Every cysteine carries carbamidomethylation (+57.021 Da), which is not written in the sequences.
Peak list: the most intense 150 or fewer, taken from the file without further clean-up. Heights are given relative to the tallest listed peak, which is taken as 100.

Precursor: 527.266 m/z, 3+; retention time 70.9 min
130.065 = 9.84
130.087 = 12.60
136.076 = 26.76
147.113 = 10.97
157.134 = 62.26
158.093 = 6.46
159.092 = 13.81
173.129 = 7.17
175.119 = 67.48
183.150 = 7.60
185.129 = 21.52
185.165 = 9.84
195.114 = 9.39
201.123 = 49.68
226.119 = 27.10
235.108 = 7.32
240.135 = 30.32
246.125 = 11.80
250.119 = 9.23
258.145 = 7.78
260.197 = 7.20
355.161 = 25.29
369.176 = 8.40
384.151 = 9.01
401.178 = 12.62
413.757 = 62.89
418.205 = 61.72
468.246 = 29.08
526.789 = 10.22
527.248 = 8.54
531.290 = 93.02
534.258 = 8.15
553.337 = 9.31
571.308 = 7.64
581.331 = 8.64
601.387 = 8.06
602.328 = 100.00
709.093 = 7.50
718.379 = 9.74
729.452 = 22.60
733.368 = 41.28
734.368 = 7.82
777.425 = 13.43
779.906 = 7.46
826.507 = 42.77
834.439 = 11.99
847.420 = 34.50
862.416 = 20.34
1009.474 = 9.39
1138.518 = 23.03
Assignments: 157.134 (a2); 158.093 (y1-17); 175.119 (y1); 185.129 (b2); 240.135 (internal EK-18); 258.145 (internal EK); 401.178 (y3-17); 418.205 (y3); 531.290 (y4); 534.258 (internal EKEF); 571.308 (b5); 602.328 (y5); 718.379 (b6); 733.368 (y6); 734.368 (y6 isotope); 847.420 (b7); 862.416 (y7); 1009.474 (y8); 1138.518 (y9)
Best match: ALEKEFEMALQDR - firm, 99%
Modified residues: none
Chemical formula: C68H110N18O23S
Monoisotopic mass: 1578.7712 Da
Intensity explained: 55%
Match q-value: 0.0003
Protein's organism: Cajanus cajan
Precursor neutral mass: 1578.776 Da
Order not fixed by the main ion series: A1-L2, E3-K4, Q11-D12

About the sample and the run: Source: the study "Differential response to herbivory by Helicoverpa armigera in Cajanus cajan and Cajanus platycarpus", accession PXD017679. The sample was prepared from Cajanus cajan. Leaf protein extraction, FASP digestion with trypsin, C18 stage-tip cleanup, LC-MS/MS on Q Exactive HF. Sample conditions: material: leaf. The sample was digested using trypsin. The measurements were made on Q Exactive HF.